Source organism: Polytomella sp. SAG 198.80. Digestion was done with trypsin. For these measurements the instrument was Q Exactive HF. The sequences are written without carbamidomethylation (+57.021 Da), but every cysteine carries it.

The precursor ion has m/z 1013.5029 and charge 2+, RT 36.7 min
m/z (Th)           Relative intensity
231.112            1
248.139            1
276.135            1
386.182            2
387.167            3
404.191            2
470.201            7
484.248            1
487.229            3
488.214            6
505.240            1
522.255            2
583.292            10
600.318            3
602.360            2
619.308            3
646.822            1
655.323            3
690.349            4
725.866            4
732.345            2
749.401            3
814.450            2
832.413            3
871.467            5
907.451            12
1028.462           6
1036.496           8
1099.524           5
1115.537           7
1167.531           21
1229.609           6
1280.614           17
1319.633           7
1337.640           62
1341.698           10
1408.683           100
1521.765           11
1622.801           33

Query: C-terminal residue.
Lysine [K].

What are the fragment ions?
ion	m/z
y4+	522.255
y6+ +AR	749.401
y8+ +GT	907.451
y9+ +E	1036.496
y10+ +M	1167.531
y11+ +L	1280.614
y12+ +G	1337.640
y13+ +A	1408.683
y14+ +I	1521.765
y15+ +T	1622.801
b2+ +QF	276.135
b3+ +Q	404.191
b4+ +T	505.240
y7-H2O+	832.413
y12-H2O+	1319.633
b3-H2O+	386.182
b3-NH3+	387.167
b4-H2O+	487.229
b4-NH3+	488.214
b5-H2O+	600.318
a2+	248.139

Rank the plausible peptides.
{"QFQTIAGLMEGTARPDYK": "confident"}